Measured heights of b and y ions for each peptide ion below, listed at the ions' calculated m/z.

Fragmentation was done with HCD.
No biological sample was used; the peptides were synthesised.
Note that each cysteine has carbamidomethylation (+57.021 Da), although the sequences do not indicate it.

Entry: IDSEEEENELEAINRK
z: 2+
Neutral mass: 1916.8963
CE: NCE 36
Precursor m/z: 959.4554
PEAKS
'229.118' '619' b2
'316.150' '130' b3
'417.257' '619' y3
'530.341' '410' y4
'601.378' '999' y5
'730.421' '759' y6
'843.505' '979' y7
'972.547' '170' y8
'1086.590' '859' y9
'1215.633' '709' y10
'1344.675' '559' y11
'1473.718' '160' y12

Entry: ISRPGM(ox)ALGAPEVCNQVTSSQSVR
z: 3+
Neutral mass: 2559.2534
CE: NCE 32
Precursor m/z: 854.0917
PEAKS
'175.119' '236' y1
'201.123' '32' b2
'274.187' '43' y2
'357.224' '97' b3
'361.219' '86' y3
'450.242' '54' b9++
'485.761' '64' b10++
'489.278' '64' y4
'534.287' '43' b11++
'576.310' '129' y5
'598.808' '64' b12++
'648.342' '54' b13++
'658.334' '32' b6
'663.342' '279' y6
'729.371' '97' b7
'764.390' '999' y7
'785.379' '21' b15++
'795.881' '75' y14++
'842.455' '140' b8
'849.409' '86' b16++
'863.458' '537' y8
'898.943' '21' b17++
'899.477' '97' b9
'970.514' '537' b10
'991.517' '204' y9
'1105.560' '269' y10
'1196.609' '204' b12
'1265.590' '247' y11
'1295.678' '129' b13
'1364.659' '75' y12
'1590.754' '43' y14

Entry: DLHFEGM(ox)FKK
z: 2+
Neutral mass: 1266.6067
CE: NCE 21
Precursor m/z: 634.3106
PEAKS
'147.113' '160' y1
'275.208' '20' y2
'366.177' '370' b3
'513.246' '110' b4
'520.255' '999' y8++
'561.258' '70' b9++
'576.797' '549' y9++
'642.288' '140' b5
'755.376' '150' y6
'846.345' '30' b7
'902.444' '440' y7
'993.413' '120' b8
'1039.503' '30' y8
'1121.508' '120' b9

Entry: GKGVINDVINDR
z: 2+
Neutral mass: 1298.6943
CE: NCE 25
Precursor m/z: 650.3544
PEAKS
'175.119' '250' y1
'186.124' '559' b2
'243.145' '70' b3
'290.146' '120' y2
'342.214' '450' b4
'404.189' '170' y3
'455.298' '320' b5
'479.751' '30' y8++
'517.273' '210' y4
'557.796' '20' y10++
'569.341' '80' b6
'616.341' '340' y5
'621.844' '90' y11++
'684.367' '150' b7
'731.368' '260' y6
'783.436' '70' b8
'845.411' '769' y7
'896.520' '80' b9
'958.495' '999' y8
'1010.563' '20' b10
'1057.564' '130' y9
'1114.585' '719' y10
'1125.590' '80' b11

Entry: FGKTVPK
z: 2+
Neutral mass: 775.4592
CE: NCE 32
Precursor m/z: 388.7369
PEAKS
'147.113' '270' y1
'205.097' '70' b2
'244.166' '999' y2
'286.692' '60' y5++
'315.203' '150' y6++
'333.192' '90' b3
'343.234' '70' y3
'434.240' '150' b4
'444.282' '180' y4
'533.308' '290' b5
'572.377' '120' y5
'629.398' '539' y6